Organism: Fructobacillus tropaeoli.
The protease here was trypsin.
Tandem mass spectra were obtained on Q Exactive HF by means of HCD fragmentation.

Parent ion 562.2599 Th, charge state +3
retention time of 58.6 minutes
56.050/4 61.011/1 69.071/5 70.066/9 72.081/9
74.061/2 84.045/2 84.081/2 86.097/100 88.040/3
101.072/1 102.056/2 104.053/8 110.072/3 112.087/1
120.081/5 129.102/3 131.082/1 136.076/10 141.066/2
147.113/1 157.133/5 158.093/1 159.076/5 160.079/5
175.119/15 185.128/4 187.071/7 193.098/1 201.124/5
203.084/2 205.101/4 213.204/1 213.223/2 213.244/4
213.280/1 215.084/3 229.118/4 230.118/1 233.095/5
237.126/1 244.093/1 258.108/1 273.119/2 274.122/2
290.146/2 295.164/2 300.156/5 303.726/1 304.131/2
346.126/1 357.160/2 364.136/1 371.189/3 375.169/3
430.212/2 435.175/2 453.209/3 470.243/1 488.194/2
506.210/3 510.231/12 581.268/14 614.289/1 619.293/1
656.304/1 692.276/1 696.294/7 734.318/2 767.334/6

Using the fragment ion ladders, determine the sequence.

A neutral mass of 1683.758 Da follows from the precursor at m/z 562.2599 with charge 3+.

The y series goes from the C-terminus, and its starting value is water plus a proton (19.018):
y1 175.119: +156.101 = R
y2 290.146: +115.027 = D
y3 453.209: +163.063 = Y
y4 510.231: +57.022 = G
y5 581.268: +71.037 = A
y6 696.294: +115.026 = D
y7 767.334: +71.040 = A
Gap between the last y ion and the whole peptide (MH+): 917.43 = a gap that this step does not resolve

b fragments, read from the N-terminus, starting with one proton (1.007):
b2 233.095: +232.088 = tentatively M + T, order unknown
b3 364.136: +131.041 = M
b4 435.175: +71.039 = A
b5 506.210: +71.035 = A
b6 619.293: +113.083 = L/I
b7 734.318: +115.025 = D

Between the cleavages of b 734.318 and y 767.334, by the precursor mass: 184.12 = tentatively A + L/I, order unknown

Together the steps give [232.088]MAALD[184.12]ADAGYDR, with each open stretch written as its mass. Any L could be I.

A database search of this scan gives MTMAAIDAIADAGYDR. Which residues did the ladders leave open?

Gap 232.088 -> MT (232.088)
Gap 184.12 -> AI (184.121)
Whole peptide: calculated 1683.760 Da, measured 1683.758.

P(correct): 0.99
Annotated peaks:
imm T: 74.061
imm L/I: 86.097
imm D: 88.040
imm M: 104.053
imm R-NH3: 112.087
imm Y: 136.076
AI-CO internal: 157.133
y1-NH3: 158.093
DA-CO internal: 159.076
y1: 175.119
AI internal: 185.128
DA internal: 187.071
ID-CO internal: 201.124
MA internal: 203.084
a2: 205.101
b2-H2O: 215.084
ID internal: 229.118
b2: 233.095
DAG internal: 244.093
ADA internal: 258.108
y2-NH3: 273.119
MAA internal: 274.122
y2: 290.146
AID internal: 300.156
TMA internal: 304.131
b3-H2O: 346.126
b3: 364.136
TMAA internal: 375.169
b4: 435.175
y3: 453.209
b5: 506.210
y4: 510.231
y5: 581.268
b6: 619.293
y6: 696.294
b7: 734.318
y7: 767.334